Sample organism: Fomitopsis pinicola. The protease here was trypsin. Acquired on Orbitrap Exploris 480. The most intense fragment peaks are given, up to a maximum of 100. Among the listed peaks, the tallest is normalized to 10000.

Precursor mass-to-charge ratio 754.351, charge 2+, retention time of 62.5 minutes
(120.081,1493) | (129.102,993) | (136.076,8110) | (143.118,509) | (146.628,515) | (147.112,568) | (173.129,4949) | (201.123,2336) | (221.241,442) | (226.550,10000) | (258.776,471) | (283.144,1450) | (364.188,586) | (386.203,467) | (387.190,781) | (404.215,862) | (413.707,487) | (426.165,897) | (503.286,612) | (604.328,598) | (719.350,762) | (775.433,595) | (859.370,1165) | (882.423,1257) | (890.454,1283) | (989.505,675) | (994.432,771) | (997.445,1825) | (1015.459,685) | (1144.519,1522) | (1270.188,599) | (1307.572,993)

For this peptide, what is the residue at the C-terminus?
Lysine (K).

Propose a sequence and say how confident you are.
SLYFDYDTVQEK (prob. 99%)

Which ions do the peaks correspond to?
120.08: immonium F, 129.10: y1-H2O, 136.08: immonium Y, 147.11: y1, 173.13: a2, 201.12: b2, 364.19: b3, 386.20: y3-H2O, 387.19: y3-NH3, 404.22: y3, 426.17: internal YFD, 503.29: y4, 604.33: y5, 719.35: y6, 882.42: y7, 997.45: y8, 1144.52: y9, 1307.57: y10

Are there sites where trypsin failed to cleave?
No, none.

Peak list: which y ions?
y1, y3, y4, y5, y6, y7, y8, y9 and y10.

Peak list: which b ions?
b2 and b3.

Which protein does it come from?
Trehalase (DAEQUDRAFT_694138, A0A165NWF6, Daedalea quercina), residues 555 to 566; the same sequence is also encoded elsewhere (other genes: 1).